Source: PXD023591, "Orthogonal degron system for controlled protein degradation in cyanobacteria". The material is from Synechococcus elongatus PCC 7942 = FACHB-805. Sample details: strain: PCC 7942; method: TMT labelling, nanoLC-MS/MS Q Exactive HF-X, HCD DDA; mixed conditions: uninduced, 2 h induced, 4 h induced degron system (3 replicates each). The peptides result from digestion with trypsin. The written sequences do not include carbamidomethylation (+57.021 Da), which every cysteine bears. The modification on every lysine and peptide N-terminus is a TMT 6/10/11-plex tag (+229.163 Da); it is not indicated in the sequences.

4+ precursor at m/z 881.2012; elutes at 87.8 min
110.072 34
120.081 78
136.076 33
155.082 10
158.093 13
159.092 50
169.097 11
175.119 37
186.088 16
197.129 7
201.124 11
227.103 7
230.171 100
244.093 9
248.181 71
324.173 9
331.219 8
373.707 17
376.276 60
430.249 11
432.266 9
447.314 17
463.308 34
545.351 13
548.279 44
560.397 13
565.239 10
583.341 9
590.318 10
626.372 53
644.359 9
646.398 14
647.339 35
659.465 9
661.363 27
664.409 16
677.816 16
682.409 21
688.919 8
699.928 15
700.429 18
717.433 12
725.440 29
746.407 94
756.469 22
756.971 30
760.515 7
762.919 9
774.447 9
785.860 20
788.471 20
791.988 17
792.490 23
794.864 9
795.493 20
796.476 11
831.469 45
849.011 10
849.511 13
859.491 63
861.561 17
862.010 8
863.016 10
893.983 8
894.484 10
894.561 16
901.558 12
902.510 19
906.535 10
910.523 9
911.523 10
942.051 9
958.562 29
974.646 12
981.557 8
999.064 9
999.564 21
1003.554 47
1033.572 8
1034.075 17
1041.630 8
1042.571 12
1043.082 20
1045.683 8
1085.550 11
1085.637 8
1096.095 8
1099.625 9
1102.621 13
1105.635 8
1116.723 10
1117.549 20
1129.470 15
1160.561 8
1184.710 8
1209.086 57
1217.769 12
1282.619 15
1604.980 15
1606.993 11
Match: M[Oxidation]NVGVIVFPGSNCDRDVQWVTAGLLGQSTR (prob. 99%)
Error: -0.0 ppm
Explained intensity: 45%
Backbone bonds with an ion: 17 of 29
Protein's organism: Synechococcus elongatus
Observed mass: 3520.776 Da
Order not fixed by the main ion series: M1-V3, G10-D14, R15-Q18, G26-T29
Assigned peaks:
Imm-F	120.081
y1-NH3+	158.093
Imm-W	159.092
y1+	175.119
tag ion	230.171
y5+	548.279
b4-CH4SO+	583.341
b3+	590.318
b4+	647.339
y6+	661.363
b5-CH4SO+	682.409
b5+	746.407
y7+	774.447
b6-CH4SO+	795.493
y8+	831.469
b6+	859.491
y16++	893.983
y16++ isotope	894.484
b7-CH4SO+	894.561
y9+	902.510
b7+	958.562
y10+	1003.554
b8-CH4SO+	1041.630
y11+	1102.621
b8+	1105.635
b18++	1117.549
y21++	1160.561
y22++	1209.086
y23++	1282.619
Probable second peptide in the scan: TTLTAAITTVLAK (2+, m/z 881.56): y1+ 376.276, b2+ 432.266, y2+ 447.314, b3+ 545.351, y3+ 560.397, b4+ 646.398, y4+ 659.465, b5+ 717.433, y5+ 760.515, b6+ 788.471, y6+ 861.561, b7+ 901.558, y7+ 974.646, y8+ 1045.683, y9+ 1116.723, y10+ 1217.769